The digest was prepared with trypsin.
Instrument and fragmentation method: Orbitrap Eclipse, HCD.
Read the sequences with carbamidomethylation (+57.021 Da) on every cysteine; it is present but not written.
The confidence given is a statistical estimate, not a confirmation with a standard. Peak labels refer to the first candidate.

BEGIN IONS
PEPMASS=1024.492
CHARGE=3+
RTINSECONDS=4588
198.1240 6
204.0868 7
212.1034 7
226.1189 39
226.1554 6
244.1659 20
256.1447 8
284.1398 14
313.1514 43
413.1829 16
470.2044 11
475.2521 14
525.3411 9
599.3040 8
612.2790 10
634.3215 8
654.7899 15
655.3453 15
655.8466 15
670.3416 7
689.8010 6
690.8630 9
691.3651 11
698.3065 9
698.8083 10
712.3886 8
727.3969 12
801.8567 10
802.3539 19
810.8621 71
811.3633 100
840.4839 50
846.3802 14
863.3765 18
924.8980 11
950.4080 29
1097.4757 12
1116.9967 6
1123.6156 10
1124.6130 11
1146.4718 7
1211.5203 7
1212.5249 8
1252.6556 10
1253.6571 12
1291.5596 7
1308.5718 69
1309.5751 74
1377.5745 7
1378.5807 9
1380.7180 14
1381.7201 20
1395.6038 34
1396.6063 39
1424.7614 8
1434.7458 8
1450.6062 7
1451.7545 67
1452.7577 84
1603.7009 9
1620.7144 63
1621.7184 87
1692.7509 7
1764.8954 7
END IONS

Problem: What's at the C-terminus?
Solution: K (lysine).

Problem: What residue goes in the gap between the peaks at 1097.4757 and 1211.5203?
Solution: Gap: 114.0446 | Match: asparagine (N) | Residue mass: 114.0429

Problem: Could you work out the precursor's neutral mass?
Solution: Multiplying (m/z − 1.00728) by 3 gives a neutral mass of 3070.454 Da.

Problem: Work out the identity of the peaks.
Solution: {"y2": 244.1659, "y5": 475.2521, "y9": 863.3765, "y10": 950.4080, "y11": 1097.4757, "y12": 1211.5203, "y13": 1308.5718, "y13++": 654.7899, "y14": 1395.6038, "y14++": 698.3065, "y16": 1620.7144, "y16++": 810.8621, "y17++": 846.3802, "b2": 226.1554, "b5": 525.3411, "b7": 727.3969, "b8": 840.4839, "b10": 1123.6156, "b11": 1252.6556, "b12++": 655.3453, "b13": 1380.7180, "b13++": 690.8630, "b14": 1451.7545, "y14-NH3": 1378.5807, "y16-NH3": 1603.7009, "y16-H2O++": 801.8567, "y16-NH3++": 802.3539, "PQ-CO internal": 198.1240, "PN internal": 212.1034, "PQ internal": 226.1189, "PW-CO internal": 256.1447, "PW internal": 284.1398, "PQS internal": 313.1514, "PWE internal": 413.1829, "PWEG internal": 470.2044, "PSLVSD internal": 599.3040, "PWEGAA internal": 612.2790, "b12++ M+1": 655.8466, "b13++ M+1": 691.3651, "y14++ M+1": 698.8083, "y16++ M+1": 811.3633, "b10 M+1": 1124.6130, "y12 M+1": 1212.5249, "b11 M+1": 1253.6571, "y13 M+1": 1309.5751, "b13 M+1": 1381.7201, "y14 M+1": 1396.6063, "b14 M+1": 1452.7577, "y16 M+1": 1621.7184}

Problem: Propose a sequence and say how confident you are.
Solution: KPSLVSDLPWEGAAPQSPNFSGSEDSGSPK
Probability: 0.99

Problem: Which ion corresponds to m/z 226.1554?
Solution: The peak at m/z 226.1554 is assigned to b2, which represents the first 2 residues (KP), charge 1+.